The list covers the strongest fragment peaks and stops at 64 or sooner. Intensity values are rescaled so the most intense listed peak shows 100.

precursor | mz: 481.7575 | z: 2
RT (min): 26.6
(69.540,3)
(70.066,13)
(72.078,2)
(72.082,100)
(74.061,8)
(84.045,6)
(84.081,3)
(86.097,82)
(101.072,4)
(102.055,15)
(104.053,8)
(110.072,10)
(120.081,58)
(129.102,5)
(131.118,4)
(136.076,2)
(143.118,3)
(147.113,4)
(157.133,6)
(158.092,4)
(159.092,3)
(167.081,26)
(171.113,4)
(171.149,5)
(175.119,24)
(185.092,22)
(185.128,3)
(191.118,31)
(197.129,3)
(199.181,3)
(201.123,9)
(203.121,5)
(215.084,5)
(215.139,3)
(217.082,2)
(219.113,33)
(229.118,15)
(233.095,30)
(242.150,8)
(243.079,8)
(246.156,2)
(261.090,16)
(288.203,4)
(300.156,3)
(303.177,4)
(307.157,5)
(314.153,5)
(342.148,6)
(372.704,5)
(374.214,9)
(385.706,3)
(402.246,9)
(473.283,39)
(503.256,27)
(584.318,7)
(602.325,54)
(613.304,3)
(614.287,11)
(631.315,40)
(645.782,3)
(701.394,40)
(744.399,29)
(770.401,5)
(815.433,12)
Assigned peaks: y1 +R = 175.119; y2 +Q = 303.177; y3 +A = 374.214; y4 +E = 503.256; y5 +Q = 631.315; y6 +I = 744.399; y6^2+ = 372.704; y7 +A = 815.433; b2 +FA = 219.113; y1-NH3 = 158.092; y5-H2O = 613.304; y5-NH3 = 614.287; y5-H2O^2+ = 307.157; a2 = 191.118; int(AI-CO) = 157.133; int(AI) = 185.128; int(IQ) = 242.150; imm. E-H2O = 84.045; imm. L/I = 86.097; imm. Q = 101.072; imm. E = 102.055; imm. F = 120.081
Putative peptide: FAIQEAQR (prob. 99%)
Mods: none
Elemental formula: C42H67N13O13
Calculated monoisotopic mass: 961.4981 Da
Error: +2.4 ppm
Share of listed intensity explained: 45%
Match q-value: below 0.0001
Protein match: Deoxyguanosinetriphosphate triphosphohydrolase-like protein (Pden_0927, A1B0J4)
Protein positions: 368-375
Organism: Paracoccus denitrificans
Residues the ladder does not order: none

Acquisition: Sample species: Paracoccus denitrificans SD1. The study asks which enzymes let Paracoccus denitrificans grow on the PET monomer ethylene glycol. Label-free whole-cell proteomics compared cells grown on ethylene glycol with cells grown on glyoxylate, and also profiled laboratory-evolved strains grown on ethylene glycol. Sample details: material: cells. Protease used: trypsin. Acquired on Orbitrap Exploris 480 with HCD.